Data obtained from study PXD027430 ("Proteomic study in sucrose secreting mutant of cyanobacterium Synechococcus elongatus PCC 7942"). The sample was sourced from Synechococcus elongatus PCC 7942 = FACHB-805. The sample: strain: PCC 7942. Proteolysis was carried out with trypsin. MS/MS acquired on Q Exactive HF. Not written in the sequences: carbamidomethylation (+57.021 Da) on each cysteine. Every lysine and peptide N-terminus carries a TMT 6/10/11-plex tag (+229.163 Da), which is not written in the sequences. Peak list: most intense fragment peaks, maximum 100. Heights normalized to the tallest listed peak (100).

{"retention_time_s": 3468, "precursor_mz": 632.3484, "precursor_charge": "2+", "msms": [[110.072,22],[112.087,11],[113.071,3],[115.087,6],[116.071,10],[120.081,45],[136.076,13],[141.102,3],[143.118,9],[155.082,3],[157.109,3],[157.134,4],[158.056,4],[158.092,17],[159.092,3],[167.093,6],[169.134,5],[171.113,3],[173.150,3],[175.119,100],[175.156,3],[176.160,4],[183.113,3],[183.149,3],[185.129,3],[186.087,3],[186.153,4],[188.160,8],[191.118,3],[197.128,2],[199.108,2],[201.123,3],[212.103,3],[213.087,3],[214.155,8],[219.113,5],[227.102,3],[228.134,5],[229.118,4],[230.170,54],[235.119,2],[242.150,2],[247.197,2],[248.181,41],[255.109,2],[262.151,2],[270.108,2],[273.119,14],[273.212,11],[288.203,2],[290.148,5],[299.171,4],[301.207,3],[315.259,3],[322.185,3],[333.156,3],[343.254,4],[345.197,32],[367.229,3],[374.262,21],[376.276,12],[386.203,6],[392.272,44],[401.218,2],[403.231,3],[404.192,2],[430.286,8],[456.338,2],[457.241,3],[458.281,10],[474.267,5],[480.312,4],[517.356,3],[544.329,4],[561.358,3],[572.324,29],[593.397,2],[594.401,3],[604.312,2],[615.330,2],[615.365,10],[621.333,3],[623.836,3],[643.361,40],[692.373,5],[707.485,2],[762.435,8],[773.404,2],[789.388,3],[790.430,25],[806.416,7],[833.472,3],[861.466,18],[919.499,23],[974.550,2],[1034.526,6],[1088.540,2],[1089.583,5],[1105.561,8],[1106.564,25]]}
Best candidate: DLNAFALDR, very high, 99%
Formula: C53[13C]4H91N14[15N]O17
Theoretical neutral mass: 1262.6822 Da
Precursor mass error: +0.0 ppm
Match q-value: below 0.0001
Species: Synechococcus elongatus
Order not shown by the fragments: none
Annotated peaks: 175.119 is y1, 230.170 is intact tag, 120.081 is Imm-F, 643.361 is b4, 345.197 is b1, 572.324 is b3, 790.430 is b5, 919.499 is y8, 861.466 is b6, 158.092 is y1-NH3, 273.119 is y2-NH3, 112.087 is Imm-R-NH3, 615.365 is a4, 458.281 is b2, 762.435 is a5, 430.286 is a2, 806.416 is y7, 386.203 is y3-NH3, 228.134 is int. LN, 474.267 is y4, 290.148 is y2, 1089.583 is b8, 692.373 is y6, 219.113 is int. AF, 299.171 is int. LNA, 544.329 is a3, 157.134 is int. AL-CO, 229.118 is int. LD, 157.109 is y1-H2O, 621.333 is y5, 201.123 is int. LD-CO, 191.118 is int. AF-CO, 186.087 is int. NA, 333.156 is int. NAF, 789.388 is y7-NH3, 833.472 is a6, 185.129 is int. AL, 403.231 is y3, 623.836 is prec-NH3++, 457.241 is y4-NH3, 974.550 is b7, 773.404 is b5-NH3, 404.192 is int. NAFA, 604.312 is y5-NH3